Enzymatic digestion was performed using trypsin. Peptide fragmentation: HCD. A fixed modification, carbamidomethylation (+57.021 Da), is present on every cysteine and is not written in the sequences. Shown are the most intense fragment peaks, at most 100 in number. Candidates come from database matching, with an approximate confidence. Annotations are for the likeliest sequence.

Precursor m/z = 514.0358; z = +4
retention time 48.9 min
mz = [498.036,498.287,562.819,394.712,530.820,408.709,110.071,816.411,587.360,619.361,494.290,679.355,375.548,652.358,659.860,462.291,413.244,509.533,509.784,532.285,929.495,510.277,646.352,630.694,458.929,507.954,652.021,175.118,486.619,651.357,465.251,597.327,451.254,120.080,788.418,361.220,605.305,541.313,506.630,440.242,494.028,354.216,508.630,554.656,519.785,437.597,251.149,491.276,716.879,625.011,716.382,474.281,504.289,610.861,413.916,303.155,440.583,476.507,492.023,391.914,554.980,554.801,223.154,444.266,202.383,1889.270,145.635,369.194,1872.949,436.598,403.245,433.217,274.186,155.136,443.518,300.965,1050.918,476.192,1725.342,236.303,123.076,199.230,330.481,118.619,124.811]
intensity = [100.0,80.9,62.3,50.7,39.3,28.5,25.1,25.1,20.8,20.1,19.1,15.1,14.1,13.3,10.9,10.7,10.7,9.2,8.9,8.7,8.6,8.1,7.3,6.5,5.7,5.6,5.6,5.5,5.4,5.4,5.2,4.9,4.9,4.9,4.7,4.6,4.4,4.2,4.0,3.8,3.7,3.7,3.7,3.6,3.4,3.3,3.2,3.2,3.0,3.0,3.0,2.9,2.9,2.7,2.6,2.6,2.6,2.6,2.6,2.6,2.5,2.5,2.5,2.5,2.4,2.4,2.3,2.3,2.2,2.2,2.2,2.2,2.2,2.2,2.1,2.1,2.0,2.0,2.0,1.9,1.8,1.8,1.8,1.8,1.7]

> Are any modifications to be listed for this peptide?
Yes; oxidation on M13.

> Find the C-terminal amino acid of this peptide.
The residue is arginine (R).

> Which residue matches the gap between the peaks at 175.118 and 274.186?
Observed 99.068, residue mass 99.068, matched to valine (V).

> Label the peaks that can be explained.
[(498.04, "p-CH4SO++++"), (498.29, "p-CH4SO++++ 13C"), (562.82, "y9++"), (530.82, "y9-CH4SO++"), (408.71, "b6++"), (110.07, "immonium H"), (816.41, "b6"), (587.36, "y10-CH4SO++"), (619.36, "y10++"), (494.29, "y8++"), (679.36, "b5"), (375.55, "y9+++"), (659.86, "b10-NH3++"), (462.29, "y8-CH4SO++"), (413.24, "y10+++"), (509.53, "p-H2O++++"), (509.78, "p-NH3++++"), (532.29, "b4"), (929.50, "b7"), (458.93, "y11+++"), (507.95, "y12+++"), (652.02, "y15+++"), (175.12, "y1"), (651.36, "a5"), (465.25, "b7++"), (120.08, "immonium F"), (788.42, "a6"), (361.22, "y3"), (605.31, "y5"), (504.29, "a4"), (303.16, "y5++"), (403.25, "b3"), (433.22, "internal-FRE"), (274.19, "y2")]

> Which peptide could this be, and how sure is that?
VFREFHLHLRLPM(+15.99)SVR 0.99

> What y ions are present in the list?
y1, y2, y3, y5, y8, y9, y10, y11, y12 and y15.